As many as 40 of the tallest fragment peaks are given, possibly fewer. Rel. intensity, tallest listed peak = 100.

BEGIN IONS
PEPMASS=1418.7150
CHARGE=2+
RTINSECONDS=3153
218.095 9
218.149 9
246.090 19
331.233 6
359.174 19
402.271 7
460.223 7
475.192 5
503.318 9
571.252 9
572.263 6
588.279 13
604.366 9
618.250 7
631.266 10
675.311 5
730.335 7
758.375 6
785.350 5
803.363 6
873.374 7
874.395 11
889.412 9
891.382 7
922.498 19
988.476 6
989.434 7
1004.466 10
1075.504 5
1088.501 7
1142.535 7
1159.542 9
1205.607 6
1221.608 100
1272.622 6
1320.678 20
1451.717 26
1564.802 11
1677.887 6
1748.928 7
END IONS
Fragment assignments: {"218.149": "y2 +AK", "331.233": "y3 +I", "402.271": "y4 +A", "503.318": "y5 +T", "604.366": "y6 +T", "922.498": "y9 +GNF", "1221.608": "y12 +P[Oxidation]AD", "1320.678": "y13 +V", "1451.717": "y14 +M", "1564.802": "y15 +I", "1677.887": "y16 +L", "1748.928": "y17 +A", "246.090": "b2 +NM", "359.174": "b3 +I", "460.223": "b4 +T", "588.279": "b6 +GA", "675.311": "b7 +S", "803.363": "b8 +Q", "989.434": "b10 +AD", "1088.501": "b11 +V", "1159.542": "b12 +A", "1272.622": "b13 +L", "571.252": "b6-NH3", "218.095": "a2", "618.250": "P[Oxidation]ADGNF internal"}
Peptide candidates:
1. NMITGASQADVALIMVP[Oxidation]ADGNFTTAIAK (high)
2. NMITGASQADVALIM[Oxidation]VPADGNFTTAIAK (very low)
Formula: C122H202N32O41S2 | Theoretical neutral mass: 2835.4147 Da | Matched intensity: 77% | Bond coverage: 19 of 27 | Precursor neutral mass: 2835.415 Da

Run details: The sample under study is from Prorocentrum donghaiense. The sample: material: cells (field phytoplankton); setting: coastal sea, dinoflagellate bloom area; extract: tryptic peptides, high-pH reversed-phase fraction. Enzymatic digestion was performed using trypsin. Fragment spectra were generated by HCD and measured on Q Exactive HF.